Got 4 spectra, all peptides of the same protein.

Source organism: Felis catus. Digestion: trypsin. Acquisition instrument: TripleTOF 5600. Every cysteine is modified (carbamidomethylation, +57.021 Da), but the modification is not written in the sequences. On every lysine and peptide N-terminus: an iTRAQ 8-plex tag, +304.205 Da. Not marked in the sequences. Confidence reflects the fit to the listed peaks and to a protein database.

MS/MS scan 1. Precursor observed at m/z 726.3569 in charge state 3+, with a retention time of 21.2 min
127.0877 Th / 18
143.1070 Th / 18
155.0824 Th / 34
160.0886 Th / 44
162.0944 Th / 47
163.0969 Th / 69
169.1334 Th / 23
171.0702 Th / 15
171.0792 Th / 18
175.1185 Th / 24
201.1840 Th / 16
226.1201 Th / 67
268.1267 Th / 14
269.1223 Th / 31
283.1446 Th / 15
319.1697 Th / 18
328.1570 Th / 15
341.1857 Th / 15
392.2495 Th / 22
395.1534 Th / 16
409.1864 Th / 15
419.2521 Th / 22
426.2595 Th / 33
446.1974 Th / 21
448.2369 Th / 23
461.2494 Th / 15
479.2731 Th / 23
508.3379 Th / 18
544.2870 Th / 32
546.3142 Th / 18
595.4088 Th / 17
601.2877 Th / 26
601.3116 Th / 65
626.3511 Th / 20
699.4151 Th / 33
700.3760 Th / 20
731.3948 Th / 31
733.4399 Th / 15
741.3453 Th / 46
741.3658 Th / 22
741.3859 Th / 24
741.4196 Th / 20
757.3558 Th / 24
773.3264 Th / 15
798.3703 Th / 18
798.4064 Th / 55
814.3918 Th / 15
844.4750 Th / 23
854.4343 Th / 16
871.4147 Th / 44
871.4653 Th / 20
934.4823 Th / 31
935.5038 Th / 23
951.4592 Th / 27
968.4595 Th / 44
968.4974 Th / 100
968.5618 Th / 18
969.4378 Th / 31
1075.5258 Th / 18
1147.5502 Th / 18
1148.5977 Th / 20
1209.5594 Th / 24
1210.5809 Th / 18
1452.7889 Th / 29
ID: SSFDGPQGEPGNVGPQGSR
Confidence in the match: confident
Competing matches: none found
Marked peaks: y3++ = 160.0886 | y1 = 175.1185 | y3 = 319.1697 | b1 = 392.2495 | b2 = 479.2731 | y5 = 544.2870 | y6 = 601.3116 | b3 = 626.3511 | y7 = 700.3760 | b4 = 741.3658 | b5 = 798.4064 | y10-NH3 = 951.4592 | y10 = 968.4974 | b9 = 1209.5594

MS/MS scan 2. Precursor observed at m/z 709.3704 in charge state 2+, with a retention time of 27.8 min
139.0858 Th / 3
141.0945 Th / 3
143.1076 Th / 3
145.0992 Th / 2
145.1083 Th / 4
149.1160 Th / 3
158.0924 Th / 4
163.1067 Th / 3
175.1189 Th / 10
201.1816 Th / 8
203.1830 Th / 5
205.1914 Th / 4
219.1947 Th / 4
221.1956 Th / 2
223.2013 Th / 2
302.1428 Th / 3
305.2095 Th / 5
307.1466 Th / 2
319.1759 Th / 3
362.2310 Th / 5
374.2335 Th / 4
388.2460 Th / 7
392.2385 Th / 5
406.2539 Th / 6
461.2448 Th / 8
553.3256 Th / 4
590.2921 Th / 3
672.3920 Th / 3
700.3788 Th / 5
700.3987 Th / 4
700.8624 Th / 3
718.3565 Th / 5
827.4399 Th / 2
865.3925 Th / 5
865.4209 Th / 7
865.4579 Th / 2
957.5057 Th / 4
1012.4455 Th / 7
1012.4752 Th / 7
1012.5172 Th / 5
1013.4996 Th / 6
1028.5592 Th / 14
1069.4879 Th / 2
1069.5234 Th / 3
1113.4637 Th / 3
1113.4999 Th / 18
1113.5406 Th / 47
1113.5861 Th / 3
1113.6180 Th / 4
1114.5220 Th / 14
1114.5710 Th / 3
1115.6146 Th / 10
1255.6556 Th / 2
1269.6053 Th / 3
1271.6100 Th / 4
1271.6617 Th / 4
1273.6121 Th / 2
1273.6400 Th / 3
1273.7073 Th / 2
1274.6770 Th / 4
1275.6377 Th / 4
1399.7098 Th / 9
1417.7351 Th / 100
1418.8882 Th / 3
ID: TFFQEAAGSR
Confidence in the match: confident
Competing matches: none found
Marked peaks: y1-NH3 = 158.0924 | y1 = 175.1189 | y3-NH3 = 302.1428 | y3 = 319.1759 | b1 = 406.2539 | y5 = 461.2448 | b2 = 553.3256 | y6 = 590.2921 | a3 = 672.3920 | precursor-H2O++ = 700.3788 | b3 = 700.3987 | precursor-NH3++ = 700.8624 | y7 = 718.3565 | y8 = 865.4209 | b5 = 957.5057 | y9 = 1012.4752 | precursor = 1417.7351

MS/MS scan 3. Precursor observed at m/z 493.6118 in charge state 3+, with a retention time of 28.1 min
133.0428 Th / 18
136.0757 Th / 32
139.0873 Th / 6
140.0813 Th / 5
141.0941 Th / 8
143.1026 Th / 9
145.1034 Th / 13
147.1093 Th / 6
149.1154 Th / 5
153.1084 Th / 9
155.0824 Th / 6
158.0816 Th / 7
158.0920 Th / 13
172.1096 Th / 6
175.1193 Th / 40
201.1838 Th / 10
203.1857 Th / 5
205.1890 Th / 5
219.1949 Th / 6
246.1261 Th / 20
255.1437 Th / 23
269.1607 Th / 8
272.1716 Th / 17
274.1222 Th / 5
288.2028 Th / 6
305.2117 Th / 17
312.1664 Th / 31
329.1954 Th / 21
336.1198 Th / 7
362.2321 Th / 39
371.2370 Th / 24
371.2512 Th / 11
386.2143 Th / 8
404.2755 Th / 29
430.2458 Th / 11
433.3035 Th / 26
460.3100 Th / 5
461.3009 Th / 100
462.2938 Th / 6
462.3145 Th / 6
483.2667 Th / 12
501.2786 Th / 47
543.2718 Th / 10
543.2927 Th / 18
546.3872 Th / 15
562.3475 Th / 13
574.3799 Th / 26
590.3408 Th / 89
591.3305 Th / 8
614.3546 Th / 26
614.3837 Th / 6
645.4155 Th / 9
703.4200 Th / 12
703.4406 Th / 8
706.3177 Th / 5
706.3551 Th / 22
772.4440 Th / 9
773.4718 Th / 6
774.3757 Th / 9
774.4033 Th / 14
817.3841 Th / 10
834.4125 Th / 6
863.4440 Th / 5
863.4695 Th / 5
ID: VGLAQYGDVPR
Confidence in the match: confident
Competing matches: none found
Marked peaks: imm(Y) = 136.0757 | y1-NH3 = 158.0920 | y1 = 175.1193 | y2-NH3 = 255.1437 | y2 = 272.1716 | whole tag = 305.2117 | int(YGD) = 336.1198 | y3 = 371.2370 | b1 = 404.2755 | a2 = 433.3035 | b2 = 461.3009 | y5 = 543.2927 | a3 = 546.3872 | b3 = 574.3799 | b4 = 645.4155 | y6 = 706.3551 | b5 = 773.4718 | y7-NH3 = 817.3841 | y7 = 834.4125

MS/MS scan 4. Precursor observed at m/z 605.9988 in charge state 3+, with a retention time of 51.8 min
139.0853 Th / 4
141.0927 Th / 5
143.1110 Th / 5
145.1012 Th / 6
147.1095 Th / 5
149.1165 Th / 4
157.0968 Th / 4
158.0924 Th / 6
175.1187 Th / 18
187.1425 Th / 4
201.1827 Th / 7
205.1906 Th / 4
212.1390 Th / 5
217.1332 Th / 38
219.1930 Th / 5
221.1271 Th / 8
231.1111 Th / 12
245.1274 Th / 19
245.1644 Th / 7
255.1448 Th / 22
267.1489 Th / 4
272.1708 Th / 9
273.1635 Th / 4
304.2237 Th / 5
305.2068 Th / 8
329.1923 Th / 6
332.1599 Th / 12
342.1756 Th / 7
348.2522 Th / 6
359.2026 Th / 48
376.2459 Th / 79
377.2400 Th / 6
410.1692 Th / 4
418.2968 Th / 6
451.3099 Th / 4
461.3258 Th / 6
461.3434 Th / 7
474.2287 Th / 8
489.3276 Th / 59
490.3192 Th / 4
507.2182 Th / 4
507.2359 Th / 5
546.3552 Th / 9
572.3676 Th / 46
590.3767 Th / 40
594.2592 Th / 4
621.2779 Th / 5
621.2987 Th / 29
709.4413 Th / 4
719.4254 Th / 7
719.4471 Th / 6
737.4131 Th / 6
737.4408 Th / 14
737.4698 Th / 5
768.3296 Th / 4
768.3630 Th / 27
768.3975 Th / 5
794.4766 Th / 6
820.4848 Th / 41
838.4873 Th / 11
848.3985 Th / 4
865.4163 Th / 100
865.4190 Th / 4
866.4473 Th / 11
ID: ALTFTLPFFDSPR
Confidence in the match: confident
Competing matches: none found
Marked peaks: y1-NH3 = 158.0924 | y1 = 175.1187 | int(PF-CO) = 217.1332 | int(PF) = 245.1274 | y2-NH3 = 255.1448 | y2 = 272.1708 | y3-NH3 = 342.1756 | a1 = 348.2522 | y3 = 359.2026 | b1 = 376.2459 | int(FFD) = 410.1692 | a2 = 461.3434 | y4 = 474.2287 | b2 = 489.3276 | int(PFFD) = 507.2182 | b3-H2O = 572.3676 | b3 = 590.3767 | y5 = 621.2987 | b4-H2O = 719.4471 | b4 = 737.4408 | y6 = 768.3630 | b5-H2O = 820.4848 | b5 = 838.4873 | y7-NH3 = 848.3985 | y7 = 865.4190

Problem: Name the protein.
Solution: Collagen alpha-4(VI) chain-like (COL6A3, A0ABI7ZRI3).